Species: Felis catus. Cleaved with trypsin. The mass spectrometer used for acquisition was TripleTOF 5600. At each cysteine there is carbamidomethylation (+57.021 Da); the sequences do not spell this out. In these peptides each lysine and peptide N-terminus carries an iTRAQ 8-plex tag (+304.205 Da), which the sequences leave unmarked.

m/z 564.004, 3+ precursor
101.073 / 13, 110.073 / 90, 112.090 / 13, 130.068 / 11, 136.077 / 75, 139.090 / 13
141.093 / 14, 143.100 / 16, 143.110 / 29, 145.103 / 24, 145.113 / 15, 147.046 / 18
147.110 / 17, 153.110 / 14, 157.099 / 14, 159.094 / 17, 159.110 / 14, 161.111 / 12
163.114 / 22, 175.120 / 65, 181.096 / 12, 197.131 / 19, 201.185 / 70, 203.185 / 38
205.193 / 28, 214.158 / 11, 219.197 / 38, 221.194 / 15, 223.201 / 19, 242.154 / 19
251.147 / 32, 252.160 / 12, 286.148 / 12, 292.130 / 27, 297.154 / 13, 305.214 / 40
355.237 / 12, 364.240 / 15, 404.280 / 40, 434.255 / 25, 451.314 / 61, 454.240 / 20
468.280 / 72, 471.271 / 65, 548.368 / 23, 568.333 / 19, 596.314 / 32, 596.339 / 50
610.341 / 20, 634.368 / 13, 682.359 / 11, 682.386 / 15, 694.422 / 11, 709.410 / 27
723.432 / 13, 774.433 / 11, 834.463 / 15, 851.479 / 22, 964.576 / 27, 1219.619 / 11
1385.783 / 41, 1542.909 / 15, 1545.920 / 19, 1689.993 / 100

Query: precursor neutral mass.
By the relation M = (m/z − 1.00728) × 3, M is 1688.990 Da.

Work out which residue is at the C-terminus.
Arginine (R)

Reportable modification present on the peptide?
The answer is no.

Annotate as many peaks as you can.
* 175.120 = y1
* 471.271 = y4
* 468.280 = b1
* 596.339 = b2
* 694.422 = b9++
* 454.240 = y4-NH3
* 610.341 = y5-NH3
* 723.432 = y6-NH3
* 964.576 = y8-NH3
* 355.237 = QLL internal
* 101.073 = imm(Q)
* 136.077 = imm(Y)
* 305.214 = tag ion

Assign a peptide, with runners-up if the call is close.
YQLLQLRPAQR
Confidence: 99%
Competing matches: n/a

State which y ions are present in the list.
y1 and y4.

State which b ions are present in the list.
b1, b2 and b9.